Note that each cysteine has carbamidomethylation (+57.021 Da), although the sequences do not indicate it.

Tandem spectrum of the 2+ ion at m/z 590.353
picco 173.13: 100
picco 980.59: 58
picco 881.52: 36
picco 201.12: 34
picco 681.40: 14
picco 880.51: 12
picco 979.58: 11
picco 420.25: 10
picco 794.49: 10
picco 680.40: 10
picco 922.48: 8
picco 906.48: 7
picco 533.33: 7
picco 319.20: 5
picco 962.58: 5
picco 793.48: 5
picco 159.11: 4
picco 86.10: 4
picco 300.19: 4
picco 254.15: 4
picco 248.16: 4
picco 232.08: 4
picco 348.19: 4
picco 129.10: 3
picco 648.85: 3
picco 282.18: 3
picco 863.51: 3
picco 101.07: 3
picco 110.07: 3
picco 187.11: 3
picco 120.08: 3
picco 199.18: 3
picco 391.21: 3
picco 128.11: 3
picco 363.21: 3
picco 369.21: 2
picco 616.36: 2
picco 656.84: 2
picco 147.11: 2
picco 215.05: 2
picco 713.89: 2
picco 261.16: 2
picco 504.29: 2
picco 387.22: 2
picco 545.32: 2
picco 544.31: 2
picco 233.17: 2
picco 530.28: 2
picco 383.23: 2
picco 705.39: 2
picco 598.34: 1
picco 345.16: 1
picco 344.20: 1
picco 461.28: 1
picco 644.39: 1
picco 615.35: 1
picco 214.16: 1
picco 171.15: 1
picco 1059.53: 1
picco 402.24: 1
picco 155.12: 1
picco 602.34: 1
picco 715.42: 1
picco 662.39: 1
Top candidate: TVVSLFLTATK
Estimated confidence: 99%
Other contenders: none close
Molecular formula: C55H94N12O16; Explained intensity: 54%; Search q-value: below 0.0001; Protein match: Beta-glucosidase-like sfr2 (KIW84_040807, A0A9D4X830); Position in protein: 2-12; Taxon: Pisum sativum; Precursor neutral mass: 1178.691 Da; Order not fixed by the main ion series: T1-V2
Marked peaks:
- y(1), 147.11
- y(2), 248.16
- y(3), 319.20
- y(4), 420.25
- y(5), 533.33
- y(6), 680.40
- y(7), 793.48
- y(8), 880.51
- y(9), 979.58
- b(2), 201.12
- b(3), 300.19
- b(4), 387.22
- y(1)-H2O, 129.10
- y(4)-H2O, 402.24
- y(6)-H2O, 662.39
- b(3)-H2O, 282.18
- b(4)-H2O, 369.21
- a(2), 173.13
- int(VS-CO), 159.11
- int(VS), 187.11
- int(LF-CO), 233.17
- int(LF), 261.16
- int(SLF), 348.19
- int(SLFL), 461.28
- immonium L/I, 86.10
- immonium F, 120.08

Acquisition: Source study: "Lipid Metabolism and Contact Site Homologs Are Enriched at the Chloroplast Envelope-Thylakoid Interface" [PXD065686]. Taxonomy: Lathyrus oleraceus. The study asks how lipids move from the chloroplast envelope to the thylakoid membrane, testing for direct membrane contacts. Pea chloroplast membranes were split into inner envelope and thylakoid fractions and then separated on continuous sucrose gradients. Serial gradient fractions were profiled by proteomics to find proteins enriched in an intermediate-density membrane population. Conditions of this sample: material: chloroplast membrane fraction; extract: sucrose gradient membrane fraction, in-gel tryptic digest. The proteins had been digested by trypsin. Acquisition was done on Orbitrap Eclipse.